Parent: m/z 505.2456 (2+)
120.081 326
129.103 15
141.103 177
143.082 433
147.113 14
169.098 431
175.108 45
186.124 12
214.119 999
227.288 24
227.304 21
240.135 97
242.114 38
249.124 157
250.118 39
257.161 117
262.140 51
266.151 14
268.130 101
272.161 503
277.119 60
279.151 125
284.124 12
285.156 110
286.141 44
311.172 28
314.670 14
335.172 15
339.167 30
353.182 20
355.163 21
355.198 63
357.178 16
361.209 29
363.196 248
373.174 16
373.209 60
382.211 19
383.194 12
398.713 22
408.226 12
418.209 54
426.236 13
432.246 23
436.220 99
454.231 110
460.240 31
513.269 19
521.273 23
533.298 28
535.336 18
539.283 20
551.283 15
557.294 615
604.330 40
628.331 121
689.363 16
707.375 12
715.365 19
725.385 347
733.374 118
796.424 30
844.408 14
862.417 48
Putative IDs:
- FEEATAVDK [90%]
PTMs: none
Chemical formula: C44H68N10O17
Monoisotopic mass: 1008.4764 Da
Mass error: +0.3 ppm
Bonds covered: 8 of 8
Residues whose order the peaks leave open: none
Peak annotations:
imm. F 120.081
y1-H2O 129.103
y1 147.113
a2 249.124
y2 262.140
b2 277.119
y3 361.209
y4 432.246
y5 533.298
y6 604.330
y7-H2O 715.365
y7 733.374
y8-H2O 844.408
y8 862.417

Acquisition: The sample analysed here came from Arabidopsis thaliana. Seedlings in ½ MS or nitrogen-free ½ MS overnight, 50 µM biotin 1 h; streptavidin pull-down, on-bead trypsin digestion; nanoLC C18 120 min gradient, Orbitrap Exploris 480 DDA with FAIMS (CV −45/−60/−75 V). The sample: strain: Col-0; material: seedlings, 7-day-old; extract: streptavidin pull-down of biotinylated proteins, on-bead trypsin digest. Digestion was done with trypsin. Peptides were fragmented with HCD and the spectra were recorded on Orbitrap Exploris 480.